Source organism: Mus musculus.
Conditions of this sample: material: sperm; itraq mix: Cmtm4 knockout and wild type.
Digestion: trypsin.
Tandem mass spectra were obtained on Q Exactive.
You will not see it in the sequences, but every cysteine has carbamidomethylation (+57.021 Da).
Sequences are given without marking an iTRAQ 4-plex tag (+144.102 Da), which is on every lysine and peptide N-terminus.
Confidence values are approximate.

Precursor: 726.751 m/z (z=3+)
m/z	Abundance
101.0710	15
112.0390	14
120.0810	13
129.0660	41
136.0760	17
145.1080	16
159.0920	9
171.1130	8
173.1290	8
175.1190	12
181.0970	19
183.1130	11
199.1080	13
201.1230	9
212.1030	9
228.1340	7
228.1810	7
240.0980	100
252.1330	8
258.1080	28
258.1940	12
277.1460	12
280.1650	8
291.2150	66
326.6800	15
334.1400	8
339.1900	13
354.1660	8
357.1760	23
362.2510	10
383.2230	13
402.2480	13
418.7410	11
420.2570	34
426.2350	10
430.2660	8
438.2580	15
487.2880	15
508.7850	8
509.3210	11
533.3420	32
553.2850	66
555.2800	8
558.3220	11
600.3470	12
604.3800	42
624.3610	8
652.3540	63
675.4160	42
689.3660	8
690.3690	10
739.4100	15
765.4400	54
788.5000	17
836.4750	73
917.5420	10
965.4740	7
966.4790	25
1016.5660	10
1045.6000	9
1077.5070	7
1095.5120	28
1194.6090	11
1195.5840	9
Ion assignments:
291.2150	y1
420.2570	y2
533.3420	y3
604.3800	y4
675.4160	y5
788.5000	y6
917.5420	y7
1045.6000	y8
339.1900	b2
438.2580	b3
553.2850	b4
277.1460	b4^2
652.3540	b5
326.6800	b5^2
765.4400	b6
383.2230	b6^2
836.4750	b7
418.7410	b7^2
402.2480	y2-H2O
1016.5660	b9-H2O
508.7850	b9-H2O^2
558.3220	b10-H2O^2
624.3610	a5
171.1130	int. PT-CO
173.1290	int. TV-CO
181.0970	int. PT-H2O
183.1130	int. TV-H2O
199.1080	int. PT
201.1230	int. TV
228.1340	int. VQ
240.0980	int. QE-H2O
258.1080	int. QE
357.1760	int. VQE
426.2350	int. PTVQ
555.2800	int. PTVQE
101.0710	Imm-Q
145.1080	cleaved tag
Putative peptide: GHVDVLAPTVQELAALEK - confident, 99%
Chemical formula: C92[13C]6H164N24[15N]2O29
Theoretical neutral mass: 2177.2300 Da
Share of listed intensity explained: 73%
Cleavages seen: 14 of 17
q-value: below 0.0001
Source protein: ATP-dependent RNA helicase DDX1 (Ddx1, Q91VR5)
Location: 703-720
Protein's organism: Mus musculus
Precursor neutral mass: 2177.231 Da